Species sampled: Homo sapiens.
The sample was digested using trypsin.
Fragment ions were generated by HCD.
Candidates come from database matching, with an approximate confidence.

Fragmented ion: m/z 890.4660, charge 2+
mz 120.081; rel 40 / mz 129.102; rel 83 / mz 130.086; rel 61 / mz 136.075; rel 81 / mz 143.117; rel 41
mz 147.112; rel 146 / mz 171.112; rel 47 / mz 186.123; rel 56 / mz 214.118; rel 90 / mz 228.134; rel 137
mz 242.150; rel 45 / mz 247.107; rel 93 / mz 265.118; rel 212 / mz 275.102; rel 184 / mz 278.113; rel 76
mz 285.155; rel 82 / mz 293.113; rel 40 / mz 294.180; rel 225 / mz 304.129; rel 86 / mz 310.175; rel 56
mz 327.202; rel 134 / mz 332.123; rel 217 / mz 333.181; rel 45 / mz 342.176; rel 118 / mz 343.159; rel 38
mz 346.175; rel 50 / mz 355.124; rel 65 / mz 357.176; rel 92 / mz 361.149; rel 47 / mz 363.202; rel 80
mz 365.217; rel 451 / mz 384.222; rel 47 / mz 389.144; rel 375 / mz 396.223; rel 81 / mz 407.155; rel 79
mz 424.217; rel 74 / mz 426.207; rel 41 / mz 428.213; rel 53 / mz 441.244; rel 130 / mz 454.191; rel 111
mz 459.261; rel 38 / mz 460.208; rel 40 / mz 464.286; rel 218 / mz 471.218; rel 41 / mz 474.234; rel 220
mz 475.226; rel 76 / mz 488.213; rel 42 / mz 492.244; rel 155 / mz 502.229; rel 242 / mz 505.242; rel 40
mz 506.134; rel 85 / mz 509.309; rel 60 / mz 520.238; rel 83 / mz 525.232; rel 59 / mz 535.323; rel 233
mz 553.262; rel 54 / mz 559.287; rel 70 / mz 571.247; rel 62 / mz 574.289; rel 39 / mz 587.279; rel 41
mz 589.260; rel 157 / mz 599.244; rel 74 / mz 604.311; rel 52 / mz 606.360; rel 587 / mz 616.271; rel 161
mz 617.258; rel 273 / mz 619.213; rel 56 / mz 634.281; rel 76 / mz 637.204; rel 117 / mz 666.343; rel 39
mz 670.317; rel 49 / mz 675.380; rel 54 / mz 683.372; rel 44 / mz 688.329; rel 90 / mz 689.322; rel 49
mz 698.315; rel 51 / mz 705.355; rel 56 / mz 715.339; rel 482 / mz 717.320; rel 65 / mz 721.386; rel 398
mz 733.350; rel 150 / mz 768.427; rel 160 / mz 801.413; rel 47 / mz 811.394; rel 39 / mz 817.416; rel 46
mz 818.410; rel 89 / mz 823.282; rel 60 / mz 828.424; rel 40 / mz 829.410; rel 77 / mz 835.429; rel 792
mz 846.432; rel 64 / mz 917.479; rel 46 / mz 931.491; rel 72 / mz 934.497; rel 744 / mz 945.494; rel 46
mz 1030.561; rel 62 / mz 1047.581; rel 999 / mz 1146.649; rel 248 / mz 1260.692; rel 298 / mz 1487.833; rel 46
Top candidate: EYGGLNVLVNN[Deamidated]AAVAFK
Conf.: 0.99
PTMs: deamidation on N11 | Precursor mass error: -1.6 ppm | Cleavages seen: 14 of 16 | Source protein: Carbonyl reductase [NADPH] 3 (CBR3, O75828) | Observed mass: 1778.917 Da
Peaks accounted for:
m/z 147.112: y1
m/z 294.180: y2
m/z 365.217: y3
m/z 464.286: y4
m/z 535.323: y5
m/z 606.360: y6
m/z 721.386: y7
m/z 835.429: y8
m/z 934.497: y9
m/z 1047.581: y10
m/z 1146.649: y11
m/z 1260.692: y12
m/z 293.113: b2
m/z 407.155: b4
m/z 520.238: b5
m/z 634.281: b6
m/z 733.350: b7
m/z 846.432: b8
m/z 945.494: b9
m/z 129.102: y1-H2O
m/z 130.086: y1-NH3
m/z 818.410: y8-NH3
m/z 917.479: y9-NH3
m/z 1030.561: y10-NH3
m/z 275.102: b2-H2O
m/z 332.123: b3-H2O
m/z 389.144: b4-H2O
m/z 502.229: b5-H2O
m/z 616.271: b6-H2O
m/z 617.258: b6-NH3
m/z 715.339: b7-H2O
m/z 828.424: b8-H2O
m/z 829.410: b8-NH3
m/z 265.118: a2
m/z 492.244: a5
m/z 705.355: a7
m/z 143.117: internal GL-CO
m/z 171.112: internal GL
m/z 186.123: internal NV-CO
m/z 214.118: internal NV
m/z 228.134: internal LN
m/z 242.150: internal AAV
m/z 278.113: internal YGG
m/z 285.155: internal GLN
m/z 327.202: internal LNV
m/z 342.176: internal GGLN
m/z 357.176: internal N[Deamidated]AAV
m/z 384.222: internal GLNV
m/z 120.081: F immonium
m/z 136.075: Y immonium